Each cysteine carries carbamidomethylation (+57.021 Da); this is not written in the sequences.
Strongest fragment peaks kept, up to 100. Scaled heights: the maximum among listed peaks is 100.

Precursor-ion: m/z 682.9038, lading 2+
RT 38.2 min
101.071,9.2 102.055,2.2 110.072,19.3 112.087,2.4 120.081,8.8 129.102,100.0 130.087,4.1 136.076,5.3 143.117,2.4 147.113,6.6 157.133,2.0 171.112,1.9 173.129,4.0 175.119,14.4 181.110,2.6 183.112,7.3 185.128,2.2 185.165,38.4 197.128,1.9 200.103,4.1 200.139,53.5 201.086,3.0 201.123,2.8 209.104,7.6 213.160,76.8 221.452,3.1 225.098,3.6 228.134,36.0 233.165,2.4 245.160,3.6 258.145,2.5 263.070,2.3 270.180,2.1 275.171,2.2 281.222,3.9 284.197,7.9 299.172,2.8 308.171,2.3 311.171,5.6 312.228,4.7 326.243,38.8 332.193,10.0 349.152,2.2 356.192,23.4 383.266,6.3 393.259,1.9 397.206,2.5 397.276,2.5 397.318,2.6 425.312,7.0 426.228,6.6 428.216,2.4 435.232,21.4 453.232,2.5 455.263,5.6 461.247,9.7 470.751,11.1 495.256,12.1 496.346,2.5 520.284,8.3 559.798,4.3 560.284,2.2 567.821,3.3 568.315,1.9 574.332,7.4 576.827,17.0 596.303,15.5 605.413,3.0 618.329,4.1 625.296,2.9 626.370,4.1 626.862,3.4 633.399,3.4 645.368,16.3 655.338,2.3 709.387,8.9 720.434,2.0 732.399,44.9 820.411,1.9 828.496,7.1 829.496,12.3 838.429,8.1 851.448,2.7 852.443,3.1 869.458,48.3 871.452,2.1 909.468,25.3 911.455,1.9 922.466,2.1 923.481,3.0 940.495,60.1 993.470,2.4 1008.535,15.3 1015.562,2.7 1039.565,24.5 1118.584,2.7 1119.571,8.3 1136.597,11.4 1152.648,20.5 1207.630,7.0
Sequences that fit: {"IVLVAHSALGTQR": "99%"}
Formula: C60H105N19O17
Share of listed intensity explained: 53%
Source protein: Aldo-keto reductase family 1 member C4 (AKR1C4, P17516)
Neutral mass: 1363.793 Da
Residues whose order the peaks leave open: I1-V2, G10-Q12
Fragment assignments: b2+ = 213.160, y9+ = 940.495, y8+ = 869.458, y7+ = 732.399, b3+ = 326.243, a2+ = 185.165, y10+ = 1039.565, y8++ = 435.232, y11+ = 1152.648, Imm-H = 110.072, y11++ = 576.827, y6+ = 645.368, y1+ = 175.119, y9++ = 470.751, y4+ = 461.247, Imm-Q = 101.071, y10++ = 520.284, int LVA = 284.197, int AH = 209.104, y5+ = 574.332, b4+ = 425.312, y8-H2O++ = 426.228, int VLVA = 383.266, int VLV = 312.228, int HS = 225.098, y11-H2O++ = 567.821, y8-H2O+ = 851.448, int AH-CO = 181.110, a4+ = 397.318, b5+ = 496.346, Imm-R-NH3 = 112.087, int VA-CO = 143.117, int VAH = 308.171, int AL = 185.128, int AL-CO = 157.133, b7+ = 720.434, y11-NH3++ = 568.315, int VA = 171.112

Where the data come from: Species sampled: Homo sapiens. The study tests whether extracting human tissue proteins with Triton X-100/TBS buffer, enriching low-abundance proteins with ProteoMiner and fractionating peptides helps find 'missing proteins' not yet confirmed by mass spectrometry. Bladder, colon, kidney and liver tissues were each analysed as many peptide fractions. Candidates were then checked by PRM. Sample details: material: liver tissue; method: LC-MS/MS, Q Exactive HF. Fragmentation | HCD.